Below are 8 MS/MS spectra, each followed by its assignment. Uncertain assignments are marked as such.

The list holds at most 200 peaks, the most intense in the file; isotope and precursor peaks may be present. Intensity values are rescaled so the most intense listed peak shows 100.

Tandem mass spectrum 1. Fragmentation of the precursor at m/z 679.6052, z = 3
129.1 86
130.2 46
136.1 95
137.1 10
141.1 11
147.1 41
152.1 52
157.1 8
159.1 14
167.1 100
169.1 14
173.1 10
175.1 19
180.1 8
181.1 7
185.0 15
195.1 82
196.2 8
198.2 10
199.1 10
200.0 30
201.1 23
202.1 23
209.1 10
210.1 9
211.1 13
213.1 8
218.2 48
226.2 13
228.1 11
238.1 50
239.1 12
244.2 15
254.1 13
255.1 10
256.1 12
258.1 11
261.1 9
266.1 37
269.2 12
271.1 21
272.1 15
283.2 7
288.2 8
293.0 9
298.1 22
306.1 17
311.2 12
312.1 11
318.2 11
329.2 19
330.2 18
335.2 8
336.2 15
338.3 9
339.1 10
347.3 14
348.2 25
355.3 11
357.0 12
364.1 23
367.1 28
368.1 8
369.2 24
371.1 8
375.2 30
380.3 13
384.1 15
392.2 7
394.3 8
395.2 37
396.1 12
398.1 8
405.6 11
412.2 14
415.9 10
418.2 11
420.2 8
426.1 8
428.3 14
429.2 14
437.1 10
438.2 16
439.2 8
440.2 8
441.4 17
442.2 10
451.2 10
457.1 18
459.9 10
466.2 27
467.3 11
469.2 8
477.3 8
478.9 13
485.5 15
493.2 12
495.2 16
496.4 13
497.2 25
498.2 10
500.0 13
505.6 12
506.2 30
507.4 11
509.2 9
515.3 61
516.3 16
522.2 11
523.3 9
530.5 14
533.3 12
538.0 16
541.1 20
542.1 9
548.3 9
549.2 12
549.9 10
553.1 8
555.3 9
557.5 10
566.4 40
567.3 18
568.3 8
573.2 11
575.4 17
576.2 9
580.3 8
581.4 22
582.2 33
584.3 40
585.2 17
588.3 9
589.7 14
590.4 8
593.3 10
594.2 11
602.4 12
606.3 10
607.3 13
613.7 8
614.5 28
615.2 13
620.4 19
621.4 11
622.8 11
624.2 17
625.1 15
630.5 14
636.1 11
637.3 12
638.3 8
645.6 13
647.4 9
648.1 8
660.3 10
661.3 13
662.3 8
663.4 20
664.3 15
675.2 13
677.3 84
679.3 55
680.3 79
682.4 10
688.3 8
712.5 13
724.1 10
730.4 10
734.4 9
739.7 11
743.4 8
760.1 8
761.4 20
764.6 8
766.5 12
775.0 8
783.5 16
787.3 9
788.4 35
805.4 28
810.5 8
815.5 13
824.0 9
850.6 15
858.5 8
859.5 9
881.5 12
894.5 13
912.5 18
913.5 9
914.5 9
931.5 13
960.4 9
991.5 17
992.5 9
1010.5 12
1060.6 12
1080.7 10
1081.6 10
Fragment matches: y(1) at 147.1 | y(2) at 218.2 | y(3) at 347.3 | y(4) at 418.2 | y(5) at 515.3 | y(6) at 682.4 | y(8) at 881.5 | y(9) at 1010.5 | y(17)++ at 914.5 | b(3) at 364.1 | b(4) at 493.2 | y(1)-H2O at 129.1 | y(6)-H3PO4 at 584.3 | y(8)-H3PO4 at 783.5 | y(8)-H3PO4++ at 392.2 | y(15)-H3PO4++ at 788.4 | b(3)-H3PO4 at 266.1 | b(4)-H3PO4 at 395.2 | b(8)-H3PO4 at 858.5 | b(12)-H3PO4+++ at 420.2 | y(7) or b(14)++ at 810.5 | b(4)-H3PO4 M+1 at 396.1 | y(5) M+1 at 516.3 | y(6)-H3PO4 M+1 at 585.2
Sequence: [+42.0106]-S[+79.9663]PGEAKS[+79.9663]PAEAKS[+79.9663]PAEAK [almost certain]
Backbone bonds with an ion: 11 of 17; Protein match: Neurofilament heavy polypeptide (Nefh, P19246); Species: Mus musculus

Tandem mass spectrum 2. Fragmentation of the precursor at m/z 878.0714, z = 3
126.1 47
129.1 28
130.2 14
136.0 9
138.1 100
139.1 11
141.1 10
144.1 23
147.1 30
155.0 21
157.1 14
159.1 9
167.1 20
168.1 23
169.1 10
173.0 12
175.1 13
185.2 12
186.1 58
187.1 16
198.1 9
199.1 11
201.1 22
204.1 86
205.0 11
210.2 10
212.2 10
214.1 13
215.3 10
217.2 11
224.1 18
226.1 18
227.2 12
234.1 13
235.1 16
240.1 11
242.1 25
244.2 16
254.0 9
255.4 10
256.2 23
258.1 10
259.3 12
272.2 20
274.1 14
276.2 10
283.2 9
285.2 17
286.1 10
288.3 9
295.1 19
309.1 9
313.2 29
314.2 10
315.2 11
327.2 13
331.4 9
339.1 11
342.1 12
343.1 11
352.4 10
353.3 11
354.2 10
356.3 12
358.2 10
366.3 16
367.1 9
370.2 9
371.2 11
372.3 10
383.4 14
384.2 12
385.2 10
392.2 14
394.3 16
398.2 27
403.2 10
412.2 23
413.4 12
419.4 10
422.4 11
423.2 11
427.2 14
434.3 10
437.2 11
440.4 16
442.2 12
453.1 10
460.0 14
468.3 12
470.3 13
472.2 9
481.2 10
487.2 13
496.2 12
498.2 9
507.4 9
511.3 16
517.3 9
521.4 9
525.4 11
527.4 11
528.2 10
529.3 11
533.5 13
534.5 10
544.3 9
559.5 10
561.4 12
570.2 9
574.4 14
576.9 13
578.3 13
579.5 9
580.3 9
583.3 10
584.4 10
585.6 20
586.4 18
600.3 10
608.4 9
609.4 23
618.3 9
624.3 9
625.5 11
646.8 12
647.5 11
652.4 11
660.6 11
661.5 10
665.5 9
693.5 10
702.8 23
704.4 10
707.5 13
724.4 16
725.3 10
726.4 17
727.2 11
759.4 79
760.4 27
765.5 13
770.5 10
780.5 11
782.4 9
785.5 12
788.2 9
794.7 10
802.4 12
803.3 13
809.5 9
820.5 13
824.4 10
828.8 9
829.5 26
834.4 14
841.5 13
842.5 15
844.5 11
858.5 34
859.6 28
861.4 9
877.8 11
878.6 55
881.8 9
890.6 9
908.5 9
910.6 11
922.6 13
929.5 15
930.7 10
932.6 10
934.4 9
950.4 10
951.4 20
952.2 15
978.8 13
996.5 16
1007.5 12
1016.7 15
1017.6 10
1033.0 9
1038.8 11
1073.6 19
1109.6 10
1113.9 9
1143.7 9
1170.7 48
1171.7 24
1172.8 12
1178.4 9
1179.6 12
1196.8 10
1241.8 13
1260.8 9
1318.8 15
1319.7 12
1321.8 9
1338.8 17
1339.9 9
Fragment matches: y(1) at 175.1 | y(2) at 272.2 | y(5) at 574.4 | y(8) at 759.4 | y(9) at 858.5 | y(10) at 929.5 | y(12) at 1073.6 | y(13) at 1170.7 | y(14) at 1241.8 | y(15) at 1338.8 | b(3) at 258.1 | b(5) at 496.2 | b(17)++ at 780.5 | b(4)-H3PO4 at 327.2 | b(5)-H3PO4 at 398.2 | b(9)-H2O at 861.4 | b(13)-H3PO4 at 1109.6 | y(13) M+1 at 1171.7 | y(15) M+1 at 1339.9
Sequence: [+42.0106]-ASGS[+79.9663]AGKPTGEAASPAPGSAVGGASSQPR [more likely than not]; or [+42.0106]-AS[+79.9663]GSAGKPTGEAASPAPGSAVGGASSQPR [less likely]; or [+42.0106]-ASGSAGKPT[+79.9663]GEAASPAPGSAVGGASSQPR [less likely]; or ASGS[+79.9663]AGK[+42.0106]PTGEAASPAPGSAVGGASSQPR [less likely]
Protein match: Talin rod domain-containing protein 1 (Tlnrd1, Q9ERE8); Species: Mus musculus

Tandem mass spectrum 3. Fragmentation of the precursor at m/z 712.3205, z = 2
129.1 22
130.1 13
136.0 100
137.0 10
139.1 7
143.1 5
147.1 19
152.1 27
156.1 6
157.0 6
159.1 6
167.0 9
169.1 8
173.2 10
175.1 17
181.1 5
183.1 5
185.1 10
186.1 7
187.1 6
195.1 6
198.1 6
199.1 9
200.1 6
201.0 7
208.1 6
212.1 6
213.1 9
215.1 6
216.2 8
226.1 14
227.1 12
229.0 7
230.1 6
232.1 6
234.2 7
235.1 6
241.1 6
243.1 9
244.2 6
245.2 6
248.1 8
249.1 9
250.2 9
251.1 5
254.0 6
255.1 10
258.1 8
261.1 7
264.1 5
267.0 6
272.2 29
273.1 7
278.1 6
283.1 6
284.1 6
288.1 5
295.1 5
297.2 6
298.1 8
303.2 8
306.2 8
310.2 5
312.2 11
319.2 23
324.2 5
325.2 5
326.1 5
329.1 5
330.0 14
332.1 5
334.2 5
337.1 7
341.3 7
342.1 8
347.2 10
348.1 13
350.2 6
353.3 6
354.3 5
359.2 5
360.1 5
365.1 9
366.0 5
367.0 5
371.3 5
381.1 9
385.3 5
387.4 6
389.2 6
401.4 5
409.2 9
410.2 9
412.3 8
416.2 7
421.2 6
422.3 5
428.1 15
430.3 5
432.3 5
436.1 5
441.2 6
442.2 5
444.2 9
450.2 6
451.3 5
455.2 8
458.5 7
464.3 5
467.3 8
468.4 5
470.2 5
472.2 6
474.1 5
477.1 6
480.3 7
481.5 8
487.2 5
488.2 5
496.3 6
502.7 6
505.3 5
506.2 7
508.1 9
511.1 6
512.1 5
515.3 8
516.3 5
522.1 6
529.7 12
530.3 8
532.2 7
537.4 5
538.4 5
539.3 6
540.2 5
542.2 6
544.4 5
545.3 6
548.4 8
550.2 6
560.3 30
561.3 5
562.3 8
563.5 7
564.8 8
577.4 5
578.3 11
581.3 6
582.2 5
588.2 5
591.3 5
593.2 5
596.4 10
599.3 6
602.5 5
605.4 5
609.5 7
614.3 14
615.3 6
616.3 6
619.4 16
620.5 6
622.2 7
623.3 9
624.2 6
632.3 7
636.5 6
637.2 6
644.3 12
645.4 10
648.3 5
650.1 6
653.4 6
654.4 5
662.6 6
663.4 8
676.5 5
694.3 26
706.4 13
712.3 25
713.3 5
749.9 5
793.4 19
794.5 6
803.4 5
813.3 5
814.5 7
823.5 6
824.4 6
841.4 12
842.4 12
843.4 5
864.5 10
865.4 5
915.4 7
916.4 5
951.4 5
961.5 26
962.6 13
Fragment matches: y(1) at 175.1 | y(2) at 272.2 | y(3) at 409.2 | y(5) at 619.4 | y(6) at 706.4 | y(7) at 793.4 | y(8) at 864.5 | y(9) at 961.5 | b(2) at 199.1 | b(5) at 560.3 | b(2)-H2O at 181.1 | b(3)-H2O at 348.1 | b(4)-H3PO4 at 365.1 | a(5) at 532.2 | precursor-H3PO4++ at 663.4 | b(5) M+1 at 561.3 | y(5) M+1 at 620.5 | y(7) M+1 at 794.5 | y(8) M+1 at 865.4 | y(9) M+1 at 962.6
Sequence: [-17.0265]-QSS[+79.9663]PPASSPIHPR [highly likely]; or [-17.0265]-QS[+79.9663]SPPASSPIHPR [less likely]
Backbone bonds with an ion: 9 of 12; Protein match: Fas-binding factor 1 (Fbf1, A2A870); Species: Mus musculus

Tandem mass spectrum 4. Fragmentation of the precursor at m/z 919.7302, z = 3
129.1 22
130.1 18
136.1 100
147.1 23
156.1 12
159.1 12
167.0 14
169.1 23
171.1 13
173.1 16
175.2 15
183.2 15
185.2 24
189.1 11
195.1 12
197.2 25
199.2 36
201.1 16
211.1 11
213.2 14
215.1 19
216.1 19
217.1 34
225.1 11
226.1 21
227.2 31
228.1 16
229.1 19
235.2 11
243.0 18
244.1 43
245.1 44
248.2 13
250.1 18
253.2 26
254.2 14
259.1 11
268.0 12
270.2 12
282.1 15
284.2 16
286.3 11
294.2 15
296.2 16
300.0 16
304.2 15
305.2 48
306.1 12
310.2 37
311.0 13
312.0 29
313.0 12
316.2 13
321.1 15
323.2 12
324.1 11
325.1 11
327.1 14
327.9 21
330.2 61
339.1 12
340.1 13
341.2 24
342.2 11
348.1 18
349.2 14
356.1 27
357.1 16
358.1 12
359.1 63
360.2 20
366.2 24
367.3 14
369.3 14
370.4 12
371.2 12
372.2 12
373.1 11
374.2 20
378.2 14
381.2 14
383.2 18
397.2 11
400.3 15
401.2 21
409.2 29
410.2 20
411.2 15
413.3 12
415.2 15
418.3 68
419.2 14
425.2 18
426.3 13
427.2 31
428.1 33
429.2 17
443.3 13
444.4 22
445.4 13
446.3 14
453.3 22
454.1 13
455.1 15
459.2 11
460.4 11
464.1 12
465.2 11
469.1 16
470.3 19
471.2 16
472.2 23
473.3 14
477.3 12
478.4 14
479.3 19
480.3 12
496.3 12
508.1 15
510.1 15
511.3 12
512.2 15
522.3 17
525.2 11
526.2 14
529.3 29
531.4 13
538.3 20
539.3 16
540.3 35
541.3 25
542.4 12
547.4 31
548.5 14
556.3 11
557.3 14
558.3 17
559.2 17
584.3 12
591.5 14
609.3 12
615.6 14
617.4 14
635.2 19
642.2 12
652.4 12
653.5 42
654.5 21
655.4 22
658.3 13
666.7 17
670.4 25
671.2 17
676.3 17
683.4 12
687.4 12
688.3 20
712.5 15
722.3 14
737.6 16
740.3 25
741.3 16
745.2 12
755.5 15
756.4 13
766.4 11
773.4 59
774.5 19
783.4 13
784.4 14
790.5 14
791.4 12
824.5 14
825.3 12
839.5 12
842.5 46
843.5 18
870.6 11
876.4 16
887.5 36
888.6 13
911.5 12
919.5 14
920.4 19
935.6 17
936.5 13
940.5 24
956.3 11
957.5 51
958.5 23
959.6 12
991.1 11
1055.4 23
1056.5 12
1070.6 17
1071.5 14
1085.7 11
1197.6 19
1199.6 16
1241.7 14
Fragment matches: y(1) at 147.1 | y(2) at 248.2 | y(3) at 305.2 | y(4) at 418.3 | y(5) at 547.4 | y(6) at 676.3 | y(7) at 773.4 | y(8) at 940.5 | y(9) at 1055.4 | b(2) at 244.1 | b(3) at 359.1 | b(4) at 472.2 | y(8)-H3PO4 at 842.5 | y(9)-H3PO4 at 957.5 | y(10)-H3PO4 at 1070.6 | b(2)-H2O at 226.1 | b(5)-H2O at 525.2 | precursor-H3PO4+++ at 887.5 | b(3) M+1 at 360.2 | y(4) M+1 at 419.2 | y(5) M+1 at 548.5 | y(7) M+1 at 774.5 | y(8)-H3PO4 M+1 at 843.5 | y(9)-H3PO4 M+1 at 958.5 | y(9) M+1 at 1056.5 | y(10)-H3PO4 M+1 at 1071.5
Sequence: NEDLAELLNGM[+15.9949]DEELDS[+79.9663]PEELGTK [almost certain]
Backbone bonds with an ion: 12 of 23; Protein match: Ankyrin-3 (Ank3, G5E8K5); Species: Mus musculus

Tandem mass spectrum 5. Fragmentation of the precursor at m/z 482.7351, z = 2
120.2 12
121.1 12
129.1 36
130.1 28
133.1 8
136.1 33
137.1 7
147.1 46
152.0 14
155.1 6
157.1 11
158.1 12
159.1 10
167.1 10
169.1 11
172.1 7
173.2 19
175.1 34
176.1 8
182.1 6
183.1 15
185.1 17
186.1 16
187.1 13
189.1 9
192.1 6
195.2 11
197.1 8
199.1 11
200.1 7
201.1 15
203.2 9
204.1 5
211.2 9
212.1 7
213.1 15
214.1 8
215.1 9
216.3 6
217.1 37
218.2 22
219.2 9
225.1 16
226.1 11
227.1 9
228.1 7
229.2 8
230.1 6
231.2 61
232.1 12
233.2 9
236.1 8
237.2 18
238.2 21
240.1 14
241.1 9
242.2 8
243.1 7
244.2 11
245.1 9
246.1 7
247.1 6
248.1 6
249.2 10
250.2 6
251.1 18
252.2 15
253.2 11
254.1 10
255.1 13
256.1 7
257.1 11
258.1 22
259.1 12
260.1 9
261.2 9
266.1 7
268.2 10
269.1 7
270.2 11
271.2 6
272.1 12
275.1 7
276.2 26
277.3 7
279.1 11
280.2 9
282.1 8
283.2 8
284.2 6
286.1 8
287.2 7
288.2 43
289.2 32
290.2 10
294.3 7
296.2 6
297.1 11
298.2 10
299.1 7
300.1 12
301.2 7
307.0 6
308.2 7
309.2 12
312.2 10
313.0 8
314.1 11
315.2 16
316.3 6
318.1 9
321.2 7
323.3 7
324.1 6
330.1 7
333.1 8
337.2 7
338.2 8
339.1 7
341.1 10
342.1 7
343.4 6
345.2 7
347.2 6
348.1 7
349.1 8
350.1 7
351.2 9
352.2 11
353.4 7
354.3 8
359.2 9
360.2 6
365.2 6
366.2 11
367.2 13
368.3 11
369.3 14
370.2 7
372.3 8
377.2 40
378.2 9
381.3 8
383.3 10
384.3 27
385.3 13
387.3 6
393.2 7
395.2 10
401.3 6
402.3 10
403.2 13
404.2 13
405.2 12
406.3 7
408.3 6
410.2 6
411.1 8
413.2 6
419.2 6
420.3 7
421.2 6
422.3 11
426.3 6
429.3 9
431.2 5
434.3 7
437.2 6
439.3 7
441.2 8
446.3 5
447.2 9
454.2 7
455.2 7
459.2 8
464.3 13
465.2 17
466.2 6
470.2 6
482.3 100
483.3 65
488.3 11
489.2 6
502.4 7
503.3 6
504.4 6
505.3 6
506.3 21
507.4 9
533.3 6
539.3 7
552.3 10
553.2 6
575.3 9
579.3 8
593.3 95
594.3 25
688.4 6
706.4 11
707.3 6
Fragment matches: y(1) at 147.1 | y(4) at 506.3 | y(5) at 593.3 | y(6) at 706.4 | b(2) at 258.1 | y(1)-H2O at 129.1 | b(2)-H2O at 240.1 | y(4) M+1 at 507.4 | y(5) M+1 at 594.3 | y(6) M+1 at 707.3
Sequence: WALSPM[+15.9949]DK picked at isotope +1 [highly likely]
Backbone bonds with an ion: 4 of 7

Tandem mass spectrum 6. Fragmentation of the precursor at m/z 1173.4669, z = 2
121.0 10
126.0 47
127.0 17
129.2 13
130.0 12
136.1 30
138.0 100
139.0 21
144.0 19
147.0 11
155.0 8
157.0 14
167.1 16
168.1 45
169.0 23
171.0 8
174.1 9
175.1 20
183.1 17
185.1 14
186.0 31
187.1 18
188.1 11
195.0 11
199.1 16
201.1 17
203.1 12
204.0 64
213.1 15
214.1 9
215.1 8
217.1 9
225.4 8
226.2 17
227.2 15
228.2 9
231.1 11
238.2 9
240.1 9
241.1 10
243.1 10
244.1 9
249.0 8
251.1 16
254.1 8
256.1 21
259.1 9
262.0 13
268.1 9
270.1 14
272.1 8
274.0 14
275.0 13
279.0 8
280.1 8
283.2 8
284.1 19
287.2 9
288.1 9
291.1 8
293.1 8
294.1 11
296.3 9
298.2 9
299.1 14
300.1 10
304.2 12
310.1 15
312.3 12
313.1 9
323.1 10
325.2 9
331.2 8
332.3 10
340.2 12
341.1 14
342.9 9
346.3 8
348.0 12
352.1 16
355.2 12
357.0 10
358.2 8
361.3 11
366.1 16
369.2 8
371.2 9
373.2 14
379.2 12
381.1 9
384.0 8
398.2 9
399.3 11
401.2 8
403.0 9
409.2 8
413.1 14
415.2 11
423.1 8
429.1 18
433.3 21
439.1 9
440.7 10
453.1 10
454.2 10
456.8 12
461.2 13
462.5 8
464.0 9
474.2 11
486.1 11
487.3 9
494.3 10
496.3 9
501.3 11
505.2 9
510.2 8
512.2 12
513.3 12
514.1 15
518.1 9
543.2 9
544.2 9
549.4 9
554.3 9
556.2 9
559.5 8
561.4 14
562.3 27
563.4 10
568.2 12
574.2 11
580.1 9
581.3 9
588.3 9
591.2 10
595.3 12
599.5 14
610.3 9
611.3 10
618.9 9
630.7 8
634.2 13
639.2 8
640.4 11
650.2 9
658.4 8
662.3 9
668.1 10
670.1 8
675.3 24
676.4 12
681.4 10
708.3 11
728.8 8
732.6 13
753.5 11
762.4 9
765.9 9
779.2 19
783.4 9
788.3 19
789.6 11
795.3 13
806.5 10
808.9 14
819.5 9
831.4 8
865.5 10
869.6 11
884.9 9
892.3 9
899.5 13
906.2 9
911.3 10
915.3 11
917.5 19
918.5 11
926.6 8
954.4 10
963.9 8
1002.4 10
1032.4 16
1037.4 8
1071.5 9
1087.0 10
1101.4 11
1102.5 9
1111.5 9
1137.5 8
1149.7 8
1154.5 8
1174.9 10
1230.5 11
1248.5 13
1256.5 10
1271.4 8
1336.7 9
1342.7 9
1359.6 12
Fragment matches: -
Sequence: no confident match

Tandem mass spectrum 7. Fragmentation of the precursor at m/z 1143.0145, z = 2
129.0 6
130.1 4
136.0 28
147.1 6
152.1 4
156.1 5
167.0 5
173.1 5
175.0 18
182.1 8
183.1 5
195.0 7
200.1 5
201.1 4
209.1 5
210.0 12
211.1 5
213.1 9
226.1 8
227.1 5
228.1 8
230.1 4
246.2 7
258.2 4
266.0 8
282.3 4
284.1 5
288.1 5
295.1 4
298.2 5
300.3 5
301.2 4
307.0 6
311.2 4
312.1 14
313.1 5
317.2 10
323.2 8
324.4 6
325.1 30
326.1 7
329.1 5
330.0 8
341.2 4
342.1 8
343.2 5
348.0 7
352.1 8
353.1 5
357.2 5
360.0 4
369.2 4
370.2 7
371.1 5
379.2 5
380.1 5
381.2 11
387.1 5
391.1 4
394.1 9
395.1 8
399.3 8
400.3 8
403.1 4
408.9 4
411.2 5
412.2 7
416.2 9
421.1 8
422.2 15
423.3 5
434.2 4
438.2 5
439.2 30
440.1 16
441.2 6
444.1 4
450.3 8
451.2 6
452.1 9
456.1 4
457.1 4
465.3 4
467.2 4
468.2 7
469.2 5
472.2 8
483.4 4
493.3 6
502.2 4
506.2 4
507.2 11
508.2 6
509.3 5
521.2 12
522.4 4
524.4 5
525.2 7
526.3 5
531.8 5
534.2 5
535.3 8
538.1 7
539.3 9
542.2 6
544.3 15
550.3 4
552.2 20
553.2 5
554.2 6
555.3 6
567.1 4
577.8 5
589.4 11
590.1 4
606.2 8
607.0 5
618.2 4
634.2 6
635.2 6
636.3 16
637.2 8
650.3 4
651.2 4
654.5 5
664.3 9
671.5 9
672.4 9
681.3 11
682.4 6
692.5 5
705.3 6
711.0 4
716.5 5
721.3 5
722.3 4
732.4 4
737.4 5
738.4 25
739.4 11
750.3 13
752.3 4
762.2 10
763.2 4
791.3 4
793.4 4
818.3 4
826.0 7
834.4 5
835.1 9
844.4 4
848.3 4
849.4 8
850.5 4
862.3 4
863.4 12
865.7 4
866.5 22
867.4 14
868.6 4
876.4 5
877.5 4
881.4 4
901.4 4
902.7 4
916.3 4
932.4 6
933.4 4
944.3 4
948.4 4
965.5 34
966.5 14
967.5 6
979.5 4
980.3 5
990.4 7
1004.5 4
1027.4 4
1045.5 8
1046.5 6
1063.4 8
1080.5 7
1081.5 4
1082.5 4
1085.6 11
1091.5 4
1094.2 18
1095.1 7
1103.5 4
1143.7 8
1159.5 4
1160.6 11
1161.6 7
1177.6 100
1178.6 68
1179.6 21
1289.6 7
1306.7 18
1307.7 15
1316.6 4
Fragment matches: y(1) at 175.0 | y(2) at 246.2 | y(3) at 317.2 | y(4) at 416.2 | y(5) at 544.3 | y(6) at 681.3 | y(7) at 738.4 | y(8) at 866.5 | y(9) at 965.5 | y(11) at 1177.6 | y(11)++ at 589.4 | y(12) at 1306.7 | b(3) at 312.1 | b(7) at 752.3 | y(2)-H2O at 228.1 | y(11)-NH3 at 1160.6 | b(2)-NH3 at 182.1 | b(4)-H2O at 381.2 | b(5)-H3PO4 at 468.2 | b(6)-H3PO4 at 539.3 | b(8)-H2O at 848.3 | b(9)-H3PO4 at 881.4 | b(4) or y(4)-NH3 at 399.3 | precursor-H3PO4++ at 1094.2 | y(6) M+1 at 682.4 | y(7) M+1 at 739.4 | y(8) M+1 at 867.4 | y(9) M+1 at 966.5 | y(11)-NH3 M+1 at 1161.6 | y(11) M+1 at 1178.6 | y(12) M+1 at 1307.7
Sequence: [-17.0265]-QSLSS[+79.9663]ADNLEPDVQGHQVAAR [about even]; or [-17.0265]-QSLS[+79.9663]SADNLEPDVQGHQVAAR [about even]
Protein match: Brefeldin A-inhibited guanine nucleotide-exchange protein 2 (Arfgef2, A2A5R2); Species: Mus musculus

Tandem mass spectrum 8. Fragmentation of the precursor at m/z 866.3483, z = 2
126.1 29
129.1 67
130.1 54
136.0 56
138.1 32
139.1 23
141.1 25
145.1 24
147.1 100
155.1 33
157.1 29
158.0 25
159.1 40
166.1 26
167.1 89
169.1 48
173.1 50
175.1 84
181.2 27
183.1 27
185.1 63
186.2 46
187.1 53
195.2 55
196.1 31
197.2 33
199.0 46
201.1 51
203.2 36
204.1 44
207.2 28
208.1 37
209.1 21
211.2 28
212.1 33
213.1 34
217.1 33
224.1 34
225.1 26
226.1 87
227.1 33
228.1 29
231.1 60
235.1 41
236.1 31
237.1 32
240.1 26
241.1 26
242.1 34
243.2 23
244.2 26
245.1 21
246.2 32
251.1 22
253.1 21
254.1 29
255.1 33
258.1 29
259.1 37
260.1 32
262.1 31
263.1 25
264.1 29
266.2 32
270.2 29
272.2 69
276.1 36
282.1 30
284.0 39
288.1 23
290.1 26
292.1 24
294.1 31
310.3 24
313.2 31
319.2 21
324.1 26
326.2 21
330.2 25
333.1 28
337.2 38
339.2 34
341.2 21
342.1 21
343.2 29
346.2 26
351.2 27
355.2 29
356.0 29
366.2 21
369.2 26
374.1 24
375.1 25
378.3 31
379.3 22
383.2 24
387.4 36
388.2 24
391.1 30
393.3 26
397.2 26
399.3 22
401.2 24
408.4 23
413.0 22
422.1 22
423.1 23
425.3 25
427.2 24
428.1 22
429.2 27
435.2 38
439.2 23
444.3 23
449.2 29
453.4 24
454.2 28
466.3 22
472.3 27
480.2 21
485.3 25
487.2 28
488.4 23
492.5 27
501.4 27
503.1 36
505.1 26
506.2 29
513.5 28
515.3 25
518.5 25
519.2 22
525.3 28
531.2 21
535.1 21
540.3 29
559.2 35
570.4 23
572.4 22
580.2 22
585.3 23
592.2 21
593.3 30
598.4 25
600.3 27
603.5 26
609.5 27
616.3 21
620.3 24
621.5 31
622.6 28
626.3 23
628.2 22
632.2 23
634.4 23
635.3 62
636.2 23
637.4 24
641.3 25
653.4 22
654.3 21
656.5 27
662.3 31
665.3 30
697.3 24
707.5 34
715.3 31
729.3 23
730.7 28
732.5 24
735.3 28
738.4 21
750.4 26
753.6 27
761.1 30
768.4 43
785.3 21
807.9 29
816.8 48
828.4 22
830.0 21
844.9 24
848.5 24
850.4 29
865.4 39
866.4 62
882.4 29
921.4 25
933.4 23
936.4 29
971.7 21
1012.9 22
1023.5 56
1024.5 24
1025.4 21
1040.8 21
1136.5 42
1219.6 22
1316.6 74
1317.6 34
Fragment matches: -
Sequence: not identified

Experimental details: Taxonomy: Mus musculus. Recorded on Orbitrap Fusion Lumos. MS2 resolution: low (0.5 m/z tolerance).